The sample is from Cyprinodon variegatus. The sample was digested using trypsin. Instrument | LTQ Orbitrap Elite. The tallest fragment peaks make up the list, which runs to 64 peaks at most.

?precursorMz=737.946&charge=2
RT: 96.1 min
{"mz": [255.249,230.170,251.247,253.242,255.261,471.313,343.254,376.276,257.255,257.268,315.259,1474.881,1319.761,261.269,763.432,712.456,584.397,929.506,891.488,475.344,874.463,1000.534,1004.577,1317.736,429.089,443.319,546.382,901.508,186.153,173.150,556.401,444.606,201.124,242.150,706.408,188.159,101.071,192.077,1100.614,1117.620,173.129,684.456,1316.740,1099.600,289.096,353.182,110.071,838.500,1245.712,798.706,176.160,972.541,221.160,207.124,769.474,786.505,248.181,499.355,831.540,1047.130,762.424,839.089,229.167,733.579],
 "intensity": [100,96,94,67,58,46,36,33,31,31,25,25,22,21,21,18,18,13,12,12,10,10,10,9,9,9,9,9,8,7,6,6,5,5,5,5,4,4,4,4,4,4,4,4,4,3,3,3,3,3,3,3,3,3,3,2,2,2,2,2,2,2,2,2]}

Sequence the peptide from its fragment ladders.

From precursor m/z 737.946 and charge 2+, the neutral mass comes to 1473.877 Da.

y ladder as read from the C-terminus, with water plus a proton (19.018) as the base:
y1 376.276: +357.258 = K(+229.16)
y2 475.344: +99.068 = V
y3 546.382: +71.038 = A
y4 706.408: +160.026 = C(+57.02)
y5 763.432: +57.024 = G
y6 891.488: +128.056 = Q
y7 1004.577: +113.089 = L/I
Delta (MH+ - last y): 470.31 = a gap (could be L/I + Q, after taking off the terminal +229.16, in either order)

b series, read from the N-terminus, beginning at a proton (1.007):
b1 343.254: +342.247 = L/I with the terminal +229.16
b2 471.313: +128.059 = Q
b3 584.397: +113.084 = L/I
b4 712.456: +128.059 = Q
b5 769.474: +57.018 = G
b6 929.506: +160.032 = C(+57.02)
b7 1000.534: +71.028 = A
Remainder from the last b ion to MH+ minus water: 456.34 = a gap (could be K(+229.16) + V, in either order)

The match is the peptide [TMT6plex]-LQLQGC[Carbamidomethyl]AVK[TMT6plex]. Its calculated mass is 1473.874 Da. Caveat: nothing in these steps tells L from I.

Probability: 0.99
Peak annotations:
- y1, 376.276
- y2, 475.344
- y3, 546.382
- y4, 706.408
- y5, 763.432
- y6, 891.488
- y7, 1004.577
- b1, 343.254
- b2, 471.313
- b3, 584.397
- b4, 712.456
- b5, 769.474
- b6, 929.506
- b7, 1000.534
- y6-NH3, 874.463
- a1, 315.259
- a2, 443.319
- a3, 556.401
- a4, 684.456
- a6, 901.508
- parent, 1474.881
- internal-GC[Carbamidomethyl]A, 289.096
- Q immonium, 101.071
- tag ion, 230.170